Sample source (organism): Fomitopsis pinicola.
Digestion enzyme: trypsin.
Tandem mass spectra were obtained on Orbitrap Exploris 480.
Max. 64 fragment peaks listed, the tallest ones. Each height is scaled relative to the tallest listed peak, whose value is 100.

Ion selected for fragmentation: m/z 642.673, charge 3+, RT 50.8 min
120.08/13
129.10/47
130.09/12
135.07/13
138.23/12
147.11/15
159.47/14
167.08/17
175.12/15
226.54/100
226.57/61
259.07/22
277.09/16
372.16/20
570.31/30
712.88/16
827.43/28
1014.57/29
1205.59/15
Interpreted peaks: 120.08 [Imm-F], 129.10 [y1-18], 130.09 [y1-17], 147.11 [y1], 259.07 [b2-18], 277.09 [b2], 372.16 [b3-18], 570.31 [y10(2+)], 827.43 [y7]
Hits:
1) EM[+15.9949]IIVANPSKPFTYTAK (probable, 90%)
Calculated mass: 1924.9968 Da
Intensity explained: 41%
Backbone bonds with an ion: 4 of 16
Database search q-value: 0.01
Precursor neutral mass: 1924.997 Da
Order taken from the database: E1-M2, I3-N7, P8-K10, P11-A16